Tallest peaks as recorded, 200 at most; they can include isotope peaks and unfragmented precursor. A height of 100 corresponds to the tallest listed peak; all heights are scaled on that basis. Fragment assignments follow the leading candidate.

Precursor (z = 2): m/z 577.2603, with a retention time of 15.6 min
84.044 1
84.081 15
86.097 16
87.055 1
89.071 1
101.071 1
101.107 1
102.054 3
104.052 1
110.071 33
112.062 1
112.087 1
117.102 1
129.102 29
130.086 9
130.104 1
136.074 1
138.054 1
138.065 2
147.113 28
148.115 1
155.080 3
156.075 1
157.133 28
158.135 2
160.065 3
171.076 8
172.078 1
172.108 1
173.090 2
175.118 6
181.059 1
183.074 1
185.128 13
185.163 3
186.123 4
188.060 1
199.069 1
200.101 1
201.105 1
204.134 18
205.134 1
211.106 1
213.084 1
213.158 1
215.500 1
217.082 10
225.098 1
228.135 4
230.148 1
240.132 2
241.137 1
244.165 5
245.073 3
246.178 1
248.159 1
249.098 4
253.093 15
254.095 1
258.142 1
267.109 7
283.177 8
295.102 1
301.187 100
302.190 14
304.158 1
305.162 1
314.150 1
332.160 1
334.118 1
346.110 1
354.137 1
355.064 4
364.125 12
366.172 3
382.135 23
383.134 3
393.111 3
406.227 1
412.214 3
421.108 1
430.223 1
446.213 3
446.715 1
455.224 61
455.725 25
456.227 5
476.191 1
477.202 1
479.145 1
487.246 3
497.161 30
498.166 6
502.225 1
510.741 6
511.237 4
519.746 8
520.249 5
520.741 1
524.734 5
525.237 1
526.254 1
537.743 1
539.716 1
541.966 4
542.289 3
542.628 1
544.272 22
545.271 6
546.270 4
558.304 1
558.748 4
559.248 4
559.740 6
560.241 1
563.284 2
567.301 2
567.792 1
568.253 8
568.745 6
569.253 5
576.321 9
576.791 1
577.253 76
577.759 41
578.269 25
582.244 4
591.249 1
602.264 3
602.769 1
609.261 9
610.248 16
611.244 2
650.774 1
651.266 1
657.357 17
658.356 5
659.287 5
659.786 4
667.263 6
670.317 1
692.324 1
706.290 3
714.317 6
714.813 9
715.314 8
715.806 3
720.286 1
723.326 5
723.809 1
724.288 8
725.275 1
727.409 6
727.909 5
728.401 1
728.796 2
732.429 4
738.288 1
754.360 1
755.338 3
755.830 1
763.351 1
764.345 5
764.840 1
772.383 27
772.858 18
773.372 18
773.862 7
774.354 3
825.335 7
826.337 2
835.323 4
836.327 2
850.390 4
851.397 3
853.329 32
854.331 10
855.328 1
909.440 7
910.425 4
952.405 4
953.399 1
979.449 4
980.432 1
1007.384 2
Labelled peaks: immonium E-H2O 84.044, immonium K-NH3 84.081, immonium L/I 86.097, immonium K 101.107, immonium E 102.054, immonium H 110.071, y1-H2O 129.102, y1-NH3 130.086, y1-H2O+i 130.104, y1 147.113, y1+i 148.115, int. PG 155.080, y2-H2O 186.123, y2 204.134, a2 217.082, int. HD-CO 225.098, int. LGG 228.135, b2 245.073, int. EH-H2O 249.098, int. HD 253.093, int. HD+i 254.095, int. EH 267.109, y3-H2O 283.177, y3 301.187, y3+i 302.190, a3 354.137, b3-H2O 364.125, b3 382.135, y9^2 455.224, y9^2+i 455.725, y9^2+2i 456.227, y5 487.246, b4 497.161, b4+i 498.166, y10-H2O^2 510.741, y10^2 519.746, y10^2+i 520.249, y6 544.272, y6+i 545.271, y6+2i 546.270, precursor-H2O^2 568.253, precursor-NH3^2 568.745, b5 610.248, y7 657.357, y7+i 658.356, b6 667.263, b7 724.288, y8 772.383, a8 825.335, a8+i 826.337, b8-H2O 835.323, b8-H2O+i 836.327, b8 853.329, b8+i 854.331, b8+2i 855.328, y9 909.440
Rank 1: DEHDLGGEPGK
Match confidence: 99%
Other possibilities: none close
Modifications: none
Precursor error: +1.1 ppm
Explained intensity: 58%
Bonds covered: 10 of 10
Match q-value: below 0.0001
Organism: Nasonia vitripennis
Precursor neutral mass: 1152.506 Da

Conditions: The sample was prepared from Nasonia vitripennis. Protein cleavage by trypsin. Measured on Q Exactive HF.